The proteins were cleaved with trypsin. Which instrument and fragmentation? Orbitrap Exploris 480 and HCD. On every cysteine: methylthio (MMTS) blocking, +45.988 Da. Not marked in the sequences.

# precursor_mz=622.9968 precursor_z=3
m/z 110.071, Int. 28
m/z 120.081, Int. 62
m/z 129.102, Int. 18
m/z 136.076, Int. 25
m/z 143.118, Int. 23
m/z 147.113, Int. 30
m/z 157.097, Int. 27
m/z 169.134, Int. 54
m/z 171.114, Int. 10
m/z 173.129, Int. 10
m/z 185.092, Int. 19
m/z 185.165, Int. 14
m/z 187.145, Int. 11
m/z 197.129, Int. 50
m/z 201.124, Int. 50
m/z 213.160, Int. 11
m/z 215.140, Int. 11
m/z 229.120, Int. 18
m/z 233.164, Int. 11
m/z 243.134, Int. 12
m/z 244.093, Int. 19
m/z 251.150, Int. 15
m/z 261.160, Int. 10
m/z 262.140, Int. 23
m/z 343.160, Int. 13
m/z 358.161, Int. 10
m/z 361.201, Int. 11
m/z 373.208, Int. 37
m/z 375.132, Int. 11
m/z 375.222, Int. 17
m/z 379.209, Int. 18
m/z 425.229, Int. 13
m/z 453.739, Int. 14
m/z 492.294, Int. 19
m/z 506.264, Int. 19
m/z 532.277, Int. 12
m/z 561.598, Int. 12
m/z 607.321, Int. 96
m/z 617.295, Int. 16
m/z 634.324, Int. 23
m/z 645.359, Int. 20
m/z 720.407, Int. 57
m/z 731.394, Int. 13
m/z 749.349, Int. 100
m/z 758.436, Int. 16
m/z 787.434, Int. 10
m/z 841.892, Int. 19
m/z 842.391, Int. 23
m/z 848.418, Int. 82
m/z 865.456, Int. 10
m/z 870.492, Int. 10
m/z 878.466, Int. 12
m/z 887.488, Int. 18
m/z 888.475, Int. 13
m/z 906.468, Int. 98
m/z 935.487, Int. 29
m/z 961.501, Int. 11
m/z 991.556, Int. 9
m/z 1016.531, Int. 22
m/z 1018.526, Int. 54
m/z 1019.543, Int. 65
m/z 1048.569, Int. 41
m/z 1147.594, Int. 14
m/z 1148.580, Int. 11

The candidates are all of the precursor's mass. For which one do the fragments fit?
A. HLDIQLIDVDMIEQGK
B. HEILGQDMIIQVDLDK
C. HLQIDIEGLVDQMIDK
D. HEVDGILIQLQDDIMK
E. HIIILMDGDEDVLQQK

The answer is HLQIDIEGLVDQMIDK, option C. Count of matched b and y ions: 5 for A, 4 for B, 19 for C, 4 for D and 3 for E.

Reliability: 99%
Annotated peaks: imm H 110.071 | y1-H2O+ 129.102 | internal GL-CO 143.118 | y1+ 147.113 | internal GL 171.114 | internal LV-CO 185.165 | internal ID-CO 201.124 | internal LV 213.160 | internal IE-CO 215.140 | internal ID 229.120 | internal IE 243.134 | internal DQ 244.093 | b2+ 251.150 | y2+ 262.140 | internal VDQ 343.160 | internal DIE 358.161 | b3-H2O+ 361.201 | internal DQM 375.132 | y3+ 375.222 | b3+ 379.209 | b7++ 425.229 | b8++ 453.739 | b4+ 492.294 | y4+ 506.264 | b5+ 607.321 | y5-NH3+ 617.295 | y5+ 634.324 | b6+ 720.407 | y6+ 749.349 | y7+ 848.418 | y15++ 865.456 | b8+ 906.468 | y8+ 961.501 | a9+ 991.556 | y9+ 1018.526 | b9+ 1019.543